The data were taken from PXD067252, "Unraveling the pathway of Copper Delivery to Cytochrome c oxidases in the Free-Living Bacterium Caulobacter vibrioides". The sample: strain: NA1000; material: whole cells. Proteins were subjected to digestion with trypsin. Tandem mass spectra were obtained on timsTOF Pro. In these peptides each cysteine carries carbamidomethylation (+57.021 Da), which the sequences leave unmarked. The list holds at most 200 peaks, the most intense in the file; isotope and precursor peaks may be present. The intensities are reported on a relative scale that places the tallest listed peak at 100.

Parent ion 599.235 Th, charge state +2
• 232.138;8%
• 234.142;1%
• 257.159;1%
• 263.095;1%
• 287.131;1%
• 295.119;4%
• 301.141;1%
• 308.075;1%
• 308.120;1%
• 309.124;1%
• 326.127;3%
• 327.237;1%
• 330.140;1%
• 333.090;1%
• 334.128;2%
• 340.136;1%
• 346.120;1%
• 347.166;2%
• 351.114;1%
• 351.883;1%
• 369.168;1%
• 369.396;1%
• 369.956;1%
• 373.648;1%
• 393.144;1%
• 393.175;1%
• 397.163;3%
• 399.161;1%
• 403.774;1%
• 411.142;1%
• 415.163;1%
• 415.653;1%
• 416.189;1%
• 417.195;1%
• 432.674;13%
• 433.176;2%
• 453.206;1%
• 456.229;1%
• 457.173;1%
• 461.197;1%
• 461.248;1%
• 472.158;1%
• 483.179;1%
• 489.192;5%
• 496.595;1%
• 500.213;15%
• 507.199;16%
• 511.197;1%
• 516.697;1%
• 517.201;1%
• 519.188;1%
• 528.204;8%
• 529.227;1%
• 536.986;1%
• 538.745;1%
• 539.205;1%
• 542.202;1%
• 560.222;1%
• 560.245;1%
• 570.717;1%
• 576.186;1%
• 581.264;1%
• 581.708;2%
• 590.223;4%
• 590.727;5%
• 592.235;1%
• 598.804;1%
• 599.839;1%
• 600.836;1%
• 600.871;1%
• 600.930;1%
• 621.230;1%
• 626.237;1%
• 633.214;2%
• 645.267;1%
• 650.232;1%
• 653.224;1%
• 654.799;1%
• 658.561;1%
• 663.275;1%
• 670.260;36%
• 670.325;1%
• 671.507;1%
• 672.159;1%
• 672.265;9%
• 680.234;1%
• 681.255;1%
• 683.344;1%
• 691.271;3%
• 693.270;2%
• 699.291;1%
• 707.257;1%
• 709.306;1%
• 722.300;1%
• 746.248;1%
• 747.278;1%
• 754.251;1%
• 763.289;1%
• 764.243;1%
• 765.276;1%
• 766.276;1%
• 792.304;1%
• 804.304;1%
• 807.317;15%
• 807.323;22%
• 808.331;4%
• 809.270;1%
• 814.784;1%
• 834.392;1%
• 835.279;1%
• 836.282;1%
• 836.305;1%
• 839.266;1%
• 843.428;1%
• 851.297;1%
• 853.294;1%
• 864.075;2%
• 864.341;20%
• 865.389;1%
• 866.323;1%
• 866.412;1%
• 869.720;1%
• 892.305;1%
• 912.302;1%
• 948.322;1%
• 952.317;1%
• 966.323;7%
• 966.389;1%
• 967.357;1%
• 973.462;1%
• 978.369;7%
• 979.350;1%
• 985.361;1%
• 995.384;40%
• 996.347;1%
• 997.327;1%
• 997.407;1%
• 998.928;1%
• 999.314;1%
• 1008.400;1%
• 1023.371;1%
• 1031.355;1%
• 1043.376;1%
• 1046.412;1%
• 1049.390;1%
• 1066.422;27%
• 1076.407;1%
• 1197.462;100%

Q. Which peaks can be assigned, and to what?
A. y2 232.138 | y3 347.166 | y4 507.199 | y5 670.260 | y6 807.323 | y7 864.341 | y7++ 432.674 | y8 995.384 | y9 1066.422 | b3 334.128 | b5 528.204 | b6 691.271 | b7 851.297 | b8 966.323 | y3-NH3 330.140 | y4-H2O 489.192 | y5-NH3 653.224 | y8-NH3 978.369 | y9-NH3 1049.390 | b8-H2O 948.322 | a5 500.213 | a6 663.275 | p-H2O++ 590.223 | p-NH3++ 590.727 | p 1197.462 | MGH internal 326.127 | AMGH internal 397.163 | HYCD internal 576.186 | y7++ iso1 433.176 | y6 iso1 808.331

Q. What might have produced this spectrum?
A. MAMGHYCDGR, 0.99

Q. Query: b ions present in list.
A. b3, b5, b6, b7 and b8.